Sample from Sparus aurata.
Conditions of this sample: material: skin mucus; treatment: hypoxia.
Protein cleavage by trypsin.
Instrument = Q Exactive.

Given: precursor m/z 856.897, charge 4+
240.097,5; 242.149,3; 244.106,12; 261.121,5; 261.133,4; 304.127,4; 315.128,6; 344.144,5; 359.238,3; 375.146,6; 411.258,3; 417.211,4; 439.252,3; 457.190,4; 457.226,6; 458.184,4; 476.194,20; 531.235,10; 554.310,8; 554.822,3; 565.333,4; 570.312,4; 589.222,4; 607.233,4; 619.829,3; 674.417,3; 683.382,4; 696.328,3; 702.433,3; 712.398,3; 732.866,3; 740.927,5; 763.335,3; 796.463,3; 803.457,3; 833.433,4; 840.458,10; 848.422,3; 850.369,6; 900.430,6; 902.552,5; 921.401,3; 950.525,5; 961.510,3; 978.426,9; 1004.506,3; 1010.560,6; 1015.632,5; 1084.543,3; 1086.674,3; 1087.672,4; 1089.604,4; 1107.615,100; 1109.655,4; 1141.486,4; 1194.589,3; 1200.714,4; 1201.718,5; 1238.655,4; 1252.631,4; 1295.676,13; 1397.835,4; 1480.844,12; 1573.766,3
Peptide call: MLGAHIVGTGAGEMINEAALAM(+15.99)EYGASC(+57.02)EDIAR [55%] / MLGAHIVGTGAGEM(+15.99)INEAALAMEYGASC(+57.02)EDIAR [20%] / M(+15.99)LGAHIVGTGAGEMINEAALAMEYGASC(+57.02)EDIAR [10%]
Localization is not certain.
Protein: Dihydrolipoyl dehydrogenase (DLD, A0A671UEK6)
Organism: Sparus aurata
Fragment matches for the leading candidate:
240.097,5 unknown; 242.149,3 unknown; 244.106,12 unknown; 261.121,5 unknown; 261.133,4 unknown; 304.127,4 unknown; 315.128,6 unknown; 344.144,5 unknown; 359.238,3 y3+; 375.146,6 unknown; 411.258,3 unknown; 417.211,4 unknown; 439.252,3 unknown; 457.190,4 unknown; 457.226,6 unknown; 458.184,4 unknown; 476.194,20 unknown; 531.235,10 unknown; 554.310,8 unknown; 554.822,3 unknown; 565.333,4 unknown; 570.312,4 unknown; 589.222,4 unknown; 607.233,4 unknown; 619.829,3 unknown; 674.417,3 unknown; 683.382,4 unknown; 696.328,3 unknown; 702.433,3 unknown; 712.398,3 unknown; 732.866,3 unknown; 740.927,5 unknown; 763.335,3 y6+; 796.463,3 unknown; 803.457,3 unknown; 833.433,4 unknown; 840.458,10 unknown; 848.422,3 unknown; 850.369,6 y7+; 900.430,6 unknown; 902.552,5 unknown; 921.401,3 y8+; 950.525,5 unknown; 961.510,3 unknown; 978.426,9 y9+; 1004.506,3 b21++; 1010.560,6 unknown; 1015.632,5 unknown; 1084.543,3 unknown; 1086.674,3 unknown; 1087.672,4 unknown; 1089.604,4 unknown; 1107.615,100 unknown; 1109.655,4 unknown; 1141.486,4 y10+; 1194.589,3 b13+; 1200.714,4 unknown; 1201.718,5 unknown; 1238.655,4 unknown; 1252.631,4 unknown; 1295.676,13 unknown; 1397.835,4 unknown; 1480.844,12 unknown; 1573.766,3 unknown